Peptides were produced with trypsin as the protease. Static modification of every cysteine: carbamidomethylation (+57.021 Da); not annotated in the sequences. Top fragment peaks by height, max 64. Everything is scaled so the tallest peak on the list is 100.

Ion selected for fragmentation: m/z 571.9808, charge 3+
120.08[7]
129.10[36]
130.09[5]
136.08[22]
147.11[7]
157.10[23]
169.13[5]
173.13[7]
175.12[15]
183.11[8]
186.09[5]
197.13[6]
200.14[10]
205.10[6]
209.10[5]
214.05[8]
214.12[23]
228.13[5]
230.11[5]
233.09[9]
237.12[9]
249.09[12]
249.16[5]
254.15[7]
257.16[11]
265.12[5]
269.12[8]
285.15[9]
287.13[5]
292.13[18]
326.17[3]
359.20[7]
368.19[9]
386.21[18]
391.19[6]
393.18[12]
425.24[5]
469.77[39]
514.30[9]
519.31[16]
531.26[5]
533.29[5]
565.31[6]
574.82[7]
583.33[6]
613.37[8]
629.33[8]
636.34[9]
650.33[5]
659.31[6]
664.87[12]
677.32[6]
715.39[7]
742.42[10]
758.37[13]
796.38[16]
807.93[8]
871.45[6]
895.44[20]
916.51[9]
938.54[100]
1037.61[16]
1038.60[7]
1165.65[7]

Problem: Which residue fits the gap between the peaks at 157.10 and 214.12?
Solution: The residue matching the gap of 57.02 is glycine (G), residue mass 57.02.

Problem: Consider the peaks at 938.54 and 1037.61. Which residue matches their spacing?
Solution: Gap: 99.07 | Match: valine (V) | Residue mass: 99.07

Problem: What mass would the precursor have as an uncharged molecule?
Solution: 1712.921 Da [(m/z − 1.00728) × 3].

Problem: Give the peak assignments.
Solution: 175.12 y1+ | 386.21 y3+ | 514.30 y4+ | 613.37 y5+ | 742.42 y6+ | 938.54 y8+ | 469.77 y8++ | 1037.61 y9+ | 519.31 y9++ | 1165.65 y10+ | 583.33 y10++ | 715.39 y12++ | 807.93 y15++ | 157.10 b2+ | 214.12 b3+ | 285.15 b4+ | 677.32 b7+ | 664.87 b13++ | 574.82 y10-NH3++ | 368.19 b5-H2O+ | 531.26 b6-H2O+ | 659.31 b7-H2O+ | 758.37 b8-H2O+ | 129.10 a2+ | 257.16 a4+ | 169.13 int. VP-CO | 186.09 int. GGA | 197.13 int. VP | 200.14 int. QV-CO | 228.13 int. QV | 230.11 int. GAT | 237.12 int. TY-CO | 265.12 int. TY | 287.13 int. GGAT | 292.13 int. YQ | 326.17 int. PVE | 391.19 int. YQV | 393.18 int. TYQ | 425.24 int. VPVE | 136.08 immonium Y

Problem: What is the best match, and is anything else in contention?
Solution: VGGATYQVPVEVKPNR [99%]

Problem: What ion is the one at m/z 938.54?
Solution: Peak m/z 938.54 -> y8+: the last 8 residues (PVEVKPNR), charge 1+.

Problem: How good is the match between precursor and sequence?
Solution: Referenced to the computed m/z of 571.9809, the error is -0.2 ppm.

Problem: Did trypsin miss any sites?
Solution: Zero.

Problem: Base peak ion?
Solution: The peak at m/z 938.54 comes from y8+, that is, the last 8 residues (PVEVKPNR), charge 1+.